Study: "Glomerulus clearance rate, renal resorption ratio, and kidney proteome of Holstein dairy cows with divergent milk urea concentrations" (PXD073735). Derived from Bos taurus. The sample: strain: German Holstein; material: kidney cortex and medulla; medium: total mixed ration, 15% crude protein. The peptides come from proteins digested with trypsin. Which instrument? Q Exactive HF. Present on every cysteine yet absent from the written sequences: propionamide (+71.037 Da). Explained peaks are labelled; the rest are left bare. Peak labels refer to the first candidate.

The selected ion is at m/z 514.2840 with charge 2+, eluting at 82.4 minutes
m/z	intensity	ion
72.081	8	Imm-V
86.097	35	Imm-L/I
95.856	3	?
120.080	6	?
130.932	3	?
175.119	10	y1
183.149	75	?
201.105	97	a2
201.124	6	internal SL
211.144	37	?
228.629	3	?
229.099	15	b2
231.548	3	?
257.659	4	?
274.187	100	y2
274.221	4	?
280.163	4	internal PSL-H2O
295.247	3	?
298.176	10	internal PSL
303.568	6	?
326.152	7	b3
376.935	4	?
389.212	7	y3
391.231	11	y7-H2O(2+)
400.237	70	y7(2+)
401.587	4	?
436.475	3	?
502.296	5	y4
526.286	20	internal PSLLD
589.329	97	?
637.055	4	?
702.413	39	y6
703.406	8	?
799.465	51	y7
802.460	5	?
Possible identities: {"PMPSLLDVR": "fairly high", "PMPLSLDVR": "very low"}
Mods: none; Theoretical neutral mass: 1026.5532 Da; Precursor error: +0.2 ppm; Intensity explained: 65%; Cleavages seen: 6 of 8; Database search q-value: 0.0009; Cleavage: one end was not made by the enzyme